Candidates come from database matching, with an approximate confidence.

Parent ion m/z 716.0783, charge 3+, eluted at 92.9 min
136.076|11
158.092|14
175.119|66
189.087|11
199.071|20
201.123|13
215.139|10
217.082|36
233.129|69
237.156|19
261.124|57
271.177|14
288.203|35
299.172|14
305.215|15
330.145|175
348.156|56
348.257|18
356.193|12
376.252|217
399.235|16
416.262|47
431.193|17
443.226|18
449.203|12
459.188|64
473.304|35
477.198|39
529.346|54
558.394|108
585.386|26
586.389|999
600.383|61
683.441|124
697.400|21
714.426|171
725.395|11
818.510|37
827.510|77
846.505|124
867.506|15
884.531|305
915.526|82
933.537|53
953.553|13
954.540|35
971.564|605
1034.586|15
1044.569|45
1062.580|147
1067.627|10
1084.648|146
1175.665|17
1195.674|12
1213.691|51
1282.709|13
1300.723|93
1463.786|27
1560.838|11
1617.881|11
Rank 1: (+304.21)-APLPYSEISGLNALQLR
Conf.: 0.99
Other possibilities: none
Calculated mass: 2145.2118 Da
Precursor mass error: +0.6 ppm
Bond coverage: 16 of 16
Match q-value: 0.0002
From protein: GPI-anchor transamidase component PIGS (Pigs, Q5XI31)
Residues: 44-60
Organism: Rattus norvegicus
Neutral mass: 2145.213 Da
Stretches of unproven order: none
Assigned peaks:
136.076|11 = Y immonium
158.092|14 = y1-17
175.119|66 = y1
189.087|11 = int SE-28
199.071|20 = int SE-18
201.123|13 = int IS
215.139|10 = unknown
217.082|36 = int SE
233.129|69 = int PY-28
237.156|19 = unknown
261.124|57 = int PY
271.177|14 = y2-17
288.203|35 = y2
299.172|14 = int LNA
305.215|15 = tag ion
330.145|175 = int PYS-18
348.156|56 = int PYS
348.257|18 = a1
356.193|12 = int GLNA
376.252|217 = b1
399.235|16 = y3-17
416.262|47 = y3
431.193|17 = unknown
443.226|18 = unknown
449.203|12 = unknown
459.188|64 = unknown
473.304|35 = b2
477.198|39 = int PYSE
529.346|54 = y4
558.394|108 = a3
585.386|26 = unknown
586.389|999 = b3
600.383|61 = y5
683.441|124 = b4
697.400|21 = y6-17
714.426|171 = y6
725.395|11 = unknown
818.510|37 = a5
827.510|77 = y7
846.505|124 = b5
867.506|15 = y8-17
884.531|305 = y8
915.526|82 = b6-18
933.537|53 = b6
953.553|13 = y9-18
954.540|35 = y9-17
971.564|605 = y9
1034.586|15 = a7
1044.569|45 = b7-18
1062.580|147 = b7
1067.627|10 = y10-17
1084.648|146 = y10
1175.665|17 = b8
1195.674|12 = y11-18
1213.691|51 = y11
1282.709|13 = y12-18
1300.723|93 = y12
1463.786|27 = y13
1560.838|11 = y14
1617.881|11 = b13

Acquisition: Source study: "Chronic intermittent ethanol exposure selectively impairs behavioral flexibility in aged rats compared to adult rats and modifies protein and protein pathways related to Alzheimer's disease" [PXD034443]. Derived from Rattus norvegicus. Experimental condition: material: hippocampus; time: young adult (8 weeks old at start); tmt mix: ethanol gavage and water gavage rats; fraction: 11. Cleaved with trypsin. Spectra from Q Exactive HF.